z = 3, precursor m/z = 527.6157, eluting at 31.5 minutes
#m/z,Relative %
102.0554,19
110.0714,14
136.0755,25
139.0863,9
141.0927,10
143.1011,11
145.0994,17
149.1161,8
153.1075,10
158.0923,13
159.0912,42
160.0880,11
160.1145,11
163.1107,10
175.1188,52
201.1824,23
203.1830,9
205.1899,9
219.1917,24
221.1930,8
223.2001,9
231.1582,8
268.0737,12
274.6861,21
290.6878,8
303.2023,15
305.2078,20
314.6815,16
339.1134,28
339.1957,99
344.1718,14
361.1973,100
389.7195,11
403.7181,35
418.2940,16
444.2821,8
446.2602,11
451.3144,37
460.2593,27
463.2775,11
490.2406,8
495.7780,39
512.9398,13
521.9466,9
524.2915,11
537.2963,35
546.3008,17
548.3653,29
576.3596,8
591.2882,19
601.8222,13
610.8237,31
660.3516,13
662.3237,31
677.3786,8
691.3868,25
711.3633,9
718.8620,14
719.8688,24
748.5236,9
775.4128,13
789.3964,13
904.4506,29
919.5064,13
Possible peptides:
- [iTRAQ8plex]-RTDELATEWR: 0.99
Modifications: an iTRAQ 8-plex tag on the N-terminus
Calculated monoisotopic mass: 1579.8261 Da
Mass error: -0.5 ppm
Matched intensity: 55%
Cleavages seen: 8 of 9
Neutral mass: 1579.825 Da
Order not fixed by the main ion series: T2-D3
Peak assignments: [(102.0554, "imm. E"), (158.0923, "y1-NH3"), (159.0912, "imm. W"), (175.1188, "y1"), (231.1582, "b1++"), (339.1957, "b3++"), (344.1718, "y2-NH3"), (361.1973, "y2"), (403.7181, "b4++"), (460.2593, "b5++"), (490.2406, "y3"), (495.7780, "b6++"), (521.9466, "prec-NH3+++"), (537.2963, "b7-H2O++"), (546.3008, "b7++"), (591.2882, "y4"), (601.8222, "b8-H2O++"), (610.8237, "b8++"), (660.3516, "b3-NH3"), (662.3237, "y5"), (677.3786, "b3"), (775.4128, "y6"), (789.3964, "b4-NH3"), (904.4506, "y7"), (919.5064, "b5")]

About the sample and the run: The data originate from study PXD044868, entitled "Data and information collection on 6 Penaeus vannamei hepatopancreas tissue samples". Sample: Penaeus vannamei. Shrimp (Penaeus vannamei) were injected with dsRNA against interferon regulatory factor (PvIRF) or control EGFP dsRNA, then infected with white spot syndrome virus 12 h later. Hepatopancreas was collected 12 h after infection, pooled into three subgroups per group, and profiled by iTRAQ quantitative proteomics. Conditions of this sample: material: hepatopancreas; treatment: white spot syndrome virus infection; time: 12 h post infection. Proteins were digested with trypsin. MS instrument: Q Exactive HF.